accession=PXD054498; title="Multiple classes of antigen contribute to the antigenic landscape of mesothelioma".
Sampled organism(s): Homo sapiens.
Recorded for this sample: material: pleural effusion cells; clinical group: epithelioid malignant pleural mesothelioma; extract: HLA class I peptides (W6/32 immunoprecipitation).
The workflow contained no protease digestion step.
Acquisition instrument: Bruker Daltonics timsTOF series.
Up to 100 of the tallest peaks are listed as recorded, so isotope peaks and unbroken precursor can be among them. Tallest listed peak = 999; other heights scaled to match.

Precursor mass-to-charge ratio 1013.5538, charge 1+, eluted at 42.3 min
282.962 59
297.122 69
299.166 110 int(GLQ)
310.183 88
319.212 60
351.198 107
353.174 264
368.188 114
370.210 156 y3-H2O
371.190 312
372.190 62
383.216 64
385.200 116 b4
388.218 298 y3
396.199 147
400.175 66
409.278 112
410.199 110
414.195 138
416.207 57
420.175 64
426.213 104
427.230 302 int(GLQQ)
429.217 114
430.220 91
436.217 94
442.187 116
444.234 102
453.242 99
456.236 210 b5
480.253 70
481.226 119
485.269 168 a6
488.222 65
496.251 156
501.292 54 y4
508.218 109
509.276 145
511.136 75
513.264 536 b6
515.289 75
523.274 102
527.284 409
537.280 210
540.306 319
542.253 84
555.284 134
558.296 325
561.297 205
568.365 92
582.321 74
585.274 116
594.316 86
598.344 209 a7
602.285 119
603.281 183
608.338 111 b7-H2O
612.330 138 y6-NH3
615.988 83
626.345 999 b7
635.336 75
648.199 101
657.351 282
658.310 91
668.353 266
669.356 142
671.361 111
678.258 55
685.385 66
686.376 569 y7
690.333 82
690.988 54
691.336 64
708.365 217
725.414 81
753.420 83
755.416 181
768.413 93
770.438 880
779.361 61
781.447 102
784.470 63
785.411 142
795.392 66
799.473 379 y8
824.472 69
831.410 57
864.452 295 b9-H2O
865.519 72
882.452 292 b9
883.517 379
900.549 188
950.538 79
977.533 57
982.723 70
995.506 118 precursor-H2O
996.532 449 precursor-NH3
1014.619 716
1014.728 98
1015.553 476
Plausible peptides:
* DVIGAGLQQL - 99%
Mods: none; Monoisotopic mass: 1012.5553 Da; Matched intensity: 32%; Bonds covered: 7 of 9; Organism: Homo sapiens; Measured neutral mass: 1012.547 Da